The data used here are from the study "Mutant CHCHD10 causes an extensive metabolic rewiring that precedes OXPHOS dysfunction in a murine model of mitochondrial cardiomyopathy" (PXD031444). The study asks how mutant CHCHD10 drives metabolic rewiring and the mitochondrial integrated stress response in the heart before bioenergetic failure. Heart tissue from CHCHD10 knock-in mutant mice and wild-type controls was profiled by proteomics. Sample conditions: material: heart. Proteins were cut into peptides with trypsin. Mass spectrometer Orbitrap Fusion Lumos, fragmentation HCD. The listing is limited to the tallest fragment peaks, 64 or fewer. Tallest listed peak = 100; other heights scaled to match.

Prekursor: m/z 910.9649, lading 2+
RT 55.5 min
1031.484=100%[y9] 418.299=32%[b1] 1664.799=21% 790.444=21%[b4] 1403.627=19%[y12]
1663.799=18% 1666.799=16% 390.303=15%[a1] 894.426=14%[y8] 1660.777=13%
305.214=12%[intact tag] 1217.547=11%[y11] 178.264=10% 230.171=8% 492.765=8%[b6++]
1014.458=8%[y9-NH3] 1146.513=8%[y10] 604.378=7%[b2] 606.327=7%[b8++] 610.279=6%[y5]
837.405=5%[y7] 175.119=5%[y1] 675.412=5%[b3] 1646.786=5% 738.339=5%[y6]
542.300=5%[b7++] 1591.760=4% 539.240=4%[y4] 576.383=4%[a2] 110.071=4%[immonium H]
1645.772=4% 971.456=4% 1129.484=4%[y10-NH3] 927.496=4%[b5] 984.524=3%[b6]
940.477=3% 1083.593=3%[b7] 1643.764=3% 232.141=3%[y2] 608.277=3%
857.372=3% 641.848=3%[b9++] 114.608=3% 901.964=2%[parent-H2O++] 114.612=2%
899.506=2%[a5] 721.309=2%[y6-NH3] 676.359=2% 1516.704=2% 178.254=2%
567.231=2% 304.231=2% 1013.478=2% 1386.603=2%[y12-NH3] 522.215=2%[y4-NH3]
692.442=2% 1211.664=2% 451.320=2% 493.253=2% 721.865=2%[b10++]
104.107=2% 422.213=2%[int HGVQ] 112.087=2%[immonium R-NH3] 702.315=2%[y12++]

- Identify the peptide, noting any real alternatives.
  (tmtpro)-LWADHGVQAC(cam)FGR (99%)

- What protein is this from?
  Guanine nucleotide-binding protein G(i) subunit alpha-2 (Gnai2, P08752), residues 131 to 143.